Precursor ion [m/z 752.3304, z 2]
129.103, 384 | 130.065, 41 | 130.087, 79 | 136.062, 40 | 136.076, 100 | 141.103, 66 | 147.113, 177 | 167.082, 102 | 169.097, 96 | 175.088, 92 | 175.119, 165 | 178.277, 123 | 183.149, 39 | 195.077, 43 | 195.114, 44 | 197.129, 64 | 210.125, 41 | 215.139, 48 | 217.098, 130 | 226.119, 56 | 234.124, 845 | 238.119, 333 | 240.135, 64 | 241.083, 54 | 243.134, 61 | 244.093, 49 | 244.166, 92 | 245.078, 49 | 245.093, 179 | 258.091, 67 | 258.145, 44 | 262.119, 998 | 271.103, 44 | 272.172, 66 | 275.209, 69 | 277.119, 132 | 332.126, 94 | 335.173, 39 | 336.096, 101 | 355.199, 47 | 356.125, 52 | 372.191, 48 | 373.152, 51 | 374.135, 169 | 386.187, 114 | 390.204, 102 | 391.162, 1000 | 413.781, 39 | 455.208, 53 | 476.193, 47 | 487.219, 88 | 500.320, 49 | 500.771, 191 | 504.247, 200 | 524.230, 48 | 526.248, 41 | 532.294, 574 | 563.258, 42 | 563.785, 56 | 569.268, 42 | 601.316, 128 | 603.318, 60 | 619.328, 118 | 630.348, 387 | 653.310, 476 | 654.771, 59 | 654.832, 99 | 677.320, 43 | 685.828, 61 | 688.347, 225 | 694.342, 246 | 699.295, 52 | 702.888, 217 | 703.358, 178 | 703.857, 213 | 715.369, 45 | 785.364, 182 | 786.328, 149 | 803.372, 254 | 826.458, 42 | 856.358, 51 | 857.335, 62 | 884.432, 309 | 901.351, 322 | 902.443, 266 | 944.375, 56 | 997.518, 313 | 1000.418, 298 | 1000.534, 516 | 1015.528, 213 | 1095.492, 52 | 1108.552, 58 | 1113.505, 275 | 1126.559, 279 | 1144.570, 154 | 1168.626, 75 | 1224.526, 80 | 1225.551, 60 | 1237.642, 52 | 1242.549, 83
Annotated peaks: 147.113 [y1], 275.209 [y2], 532.294 [y4], 699.295 [y5], 786.328 [y6], 901.351 [y7], 1000.418 [y8], 1113.505 [y9], 1242.549 [y10], 262.119 [b2], 391.162 [b3], 504.247 [b4], 603.318 [b5], 129.103 [y1-H2O], 130.087 [y1-NH3], 601.316 [y5-H3PO4], 688.347 [y6-H3PO4], 803.372 [y7-H3PO4], 902.443 [y8-H3PO4], 1015.528 [y9-H3PO4], 1095.492 [y9-H2O], 1144.570 [y10-H3PO4], 1224.526 [y10-H2O], 245.093 [b2-NH3], 373.152 [b3-H2O], 374.135 [b3-NH3], 487.219 [b4-NH3], 234.124 [a2], 215.139 [internal EL-CO], 243.134 [internal EL], 258.091 [internal PC(+57.02)], 277.119 [internal FE], 372.191 [internal FEL-H2O], 386.187 [internal PC(+57.02)K], 390.204 [internal FEL]
Ranking:
- NFELVDSS(+79.97)PC(+57.02)KK | fairly confident, 90%
- NFELVDS(+79.97)SPC(+57.02)KK | doubtful, 10%
The fragments leave the site open.
Molecular formula: C61H99N16O24PS
Error: -0.9 ppm
Explained intensity: 53%
Neutral mass: 1502.646 Da
Order taken from the database: N1-F2, P9-C10

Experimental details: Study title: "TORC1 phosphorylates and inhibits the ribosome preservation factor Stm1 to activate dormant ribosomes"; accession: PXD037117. The study covers Saccharomyces cerevisiae and Homo sapiens. Sample conditions: extract: phosphopeptides (Fe(III)-IMAC enrichment). The mass spectrometer was Orbitrap Fusion Lumos.